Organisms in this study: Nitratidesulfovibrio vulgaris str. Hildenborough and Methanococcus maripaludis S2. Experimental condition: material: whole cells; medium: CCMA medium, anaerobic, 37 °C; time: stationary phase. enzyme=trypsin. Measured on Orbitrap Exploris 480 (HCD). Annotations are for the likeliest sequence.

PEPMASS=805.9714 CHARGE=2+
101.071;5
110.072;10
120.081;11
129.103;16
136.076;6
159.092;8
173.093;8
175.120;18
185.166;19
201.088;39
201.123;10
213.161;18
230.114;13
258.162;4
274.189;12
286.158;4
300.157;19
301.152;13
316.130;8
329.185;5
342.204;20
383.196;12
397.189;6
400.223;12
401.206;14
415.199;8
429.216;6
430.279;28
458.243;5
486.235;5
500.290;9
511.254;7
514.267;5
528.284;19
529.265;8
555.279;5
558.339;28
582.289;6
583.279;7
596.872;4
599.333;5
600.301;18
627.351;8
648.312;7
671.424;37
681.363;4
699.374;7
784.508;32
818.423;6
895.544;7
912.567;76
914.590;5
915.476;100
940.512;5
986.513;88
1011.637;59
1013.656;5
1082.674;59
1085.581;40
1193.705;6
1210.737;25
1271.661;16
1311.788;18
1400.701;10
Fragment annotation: y1+ +R 175.12; y2+ +V 274.19; y4+ +GV 430.28; y5+ +Q 558.34; y6+ +L 671.42; y7+ +L 784.51; y8+ +Q 912.57; y9+ +V 1011.64; y10+ +A 1082.67; y11+ +Q 1210.74; y12+ +T 1311.79; b2+ +AE 201.09; b3+ +V 300.16; b4+ +T 401.21; b5+ +Q 529.27; b6+ +A 600.30; b7+ +V 699.37; b9+ +QL 940.51; y8-NH3+ 895.54; y11-NH3+ 1193.71; b4-H2O+ 383.20; b5-H2O+ 511.25; b6-H2O+ 582.29; b6-NH3+ 583.28; b7-H2O+ 681.36; a2+ 173.09; int. VT 201.12; int. TQ 230.11; int. TQA 301.15; int. VTQ 329.19; int. VTQA 400.22; immonium Q 101.07
Sequence: AEVTQAVQLLQGVVR
Posterior probability: 99%
Elemental formula: C70H123N21O22
Monoisotopic mass: 1609.9152 Da
Mass error: +8.1 ppm
Matched intensity: 56%
Backbone bonds with an ion: 12 of 14
Observed mass: 1609.928 Da
Probably co-isolated: VIEWVAPAVAEAAMR, 2+, precursor 806.93. Ions: b2+ 213.16; b3+ 342.20; b4+ 528.28; b5+ 627.35; y8+ 818.42; y9+ 915.48; y10+ 986.51; y11+ 1085.58; y12+ 1271.66; y13+ 1400.70